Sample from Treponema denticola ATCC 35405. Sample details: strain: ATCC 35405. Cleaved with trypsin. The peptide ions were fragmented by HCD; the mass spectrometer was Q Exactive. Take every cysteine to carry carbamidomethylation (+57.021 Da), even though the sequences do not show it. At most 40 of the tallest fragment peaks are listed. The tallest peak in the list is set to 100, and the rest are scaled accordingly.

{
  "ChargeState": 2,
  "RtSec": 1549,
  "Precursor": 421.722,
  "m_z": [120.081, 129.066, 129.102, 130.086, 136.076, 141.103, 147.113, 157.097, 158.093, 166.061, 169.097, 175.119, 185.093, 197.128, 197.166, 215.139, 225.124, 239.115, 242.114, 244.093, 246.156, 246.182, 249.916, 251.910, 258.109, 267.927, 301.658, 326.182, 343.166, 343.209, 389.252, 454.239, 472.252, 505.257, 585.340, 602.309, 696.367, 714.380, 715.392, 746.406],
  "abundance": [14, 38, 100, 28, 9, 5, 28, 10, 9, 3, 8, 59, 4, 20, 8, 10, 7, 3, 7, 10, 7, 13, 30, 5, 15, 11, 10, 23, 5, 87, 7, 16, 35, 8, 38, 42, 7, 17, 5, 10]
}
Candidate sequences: {"GAELEPAR": "99%"}
Mods: none | Chemical formula: C35H59N11O13 | Calculated monoisotopic mass: 841.4294 Da | Share of listed intensity explained: 47% | Cleavages seen: 6 of 7 | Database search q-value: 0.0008 | Residues whose order the peaks leave open: G1-A2
Peak assignments: 175.119 = y1, 246.156 = y2, 343.209 = y3, 472.252 = y4, 585.340 = y5, 714.380 = y6, 129.066 = b2, 258.109 = b3, 158.093 = y1-NH3, 326.182 = y3-NH3, 454.239 = y4-H2O, 696.367 = y6-H2O, 141.103 = int. PA-CO, 169.097 = int. PA